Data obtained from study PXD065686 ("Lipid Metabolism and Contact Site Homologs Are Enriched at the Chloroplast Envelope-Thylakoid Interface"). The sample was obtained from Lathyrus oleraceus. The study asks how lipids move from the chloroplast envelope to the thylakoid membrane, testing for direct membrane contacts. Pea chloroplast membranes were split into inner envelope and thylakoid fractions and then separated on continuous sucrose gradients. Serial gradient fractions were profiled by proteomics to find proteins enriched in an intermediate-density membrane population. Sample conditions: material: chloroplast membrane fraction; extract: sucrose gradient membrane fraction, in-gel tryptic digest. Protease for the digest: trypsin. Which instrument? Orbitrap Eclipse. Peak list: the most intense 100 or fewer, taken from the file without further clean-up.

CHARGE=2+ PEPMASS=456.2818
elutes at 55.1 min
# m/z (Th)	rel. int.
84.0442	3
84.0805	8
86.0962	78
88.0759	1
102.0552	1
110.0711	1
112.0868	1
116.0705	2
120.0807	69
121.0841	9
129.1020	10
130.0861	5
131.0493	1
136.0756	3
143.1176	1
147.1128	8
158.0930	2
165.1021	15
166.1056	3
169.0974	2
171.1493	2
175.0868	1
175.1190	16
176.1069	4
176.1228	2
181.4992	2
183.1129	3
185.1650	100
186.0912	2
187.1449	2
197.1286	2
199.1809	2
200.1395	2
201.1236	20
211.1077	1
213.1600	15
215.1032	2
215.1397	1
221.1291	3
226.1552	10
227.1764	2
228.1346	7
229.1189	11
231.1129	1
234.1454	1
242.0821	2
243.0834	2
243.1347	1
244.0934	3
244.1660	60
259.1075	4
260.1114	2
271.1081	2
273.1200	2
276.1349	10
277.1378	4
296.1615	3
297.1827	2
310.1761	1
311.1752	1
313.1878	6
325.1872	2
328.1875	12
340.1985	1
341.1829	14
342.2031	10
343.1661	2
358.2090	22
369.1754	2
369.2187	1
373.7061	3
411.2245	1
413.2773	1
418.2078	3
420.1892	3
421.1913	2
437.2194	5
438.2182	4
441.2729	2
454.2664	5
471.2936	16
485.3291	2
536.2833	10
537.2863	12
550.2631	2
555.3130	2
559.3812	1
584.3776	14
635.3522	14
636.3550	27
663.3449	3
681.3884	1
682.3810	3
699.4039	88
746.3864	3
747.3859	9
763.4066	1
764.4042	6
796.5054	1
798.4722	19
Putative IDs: {"LVDILNPK": "almost certain, 99%"}
Mods: none | Formula: C42H74N10O12 | Error: +0.3 ppm | Bond coverage: 7 of 7 | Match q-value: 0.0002 | Measured neutral mass: 910.549 Da | Residues whose order the peaks leave open: none
Assignments: 84.0805 -> immonium K-NH3 | 86.0962 -> immonium L/I | 129.1020 -> y1-H2O | 130.0861 -> y1-NH3 | 147.1128 -> y1 | 185.1650 -> a2 | 199.1809 -> internal IL-CO | 200.1395 -> internal LN-CO | 201.1236 -> internal DI-CO | 213.1600 -> b2 | 215.1032 -> internal VD | 226.1552 -> y2-H2O | 227.1764 -> internal IL | 228.1346 -> internal LN | 229.1189 -> internal DI | 244.1660 -> y2 | 310.1761 -> b3-H2O | 325.1872 -> internal LNP | 328.1875 -> b3 | 340.1985 -> y3-H2O | 341.1829 -> y3-NH3 | 342.2031 -> internal DIL | 358.2090 -> y3 | 413.2773 -> a4 | 441.2729 -> b4 | 454.2664 -> y4-NH3 | 471.2936 -> y4 | 584.3776 -> y5 | 681.3884 -> y6-H2O | 682.3810 -> y6-NH3 | 699.4039 -> y6 | 798.4722 -> y7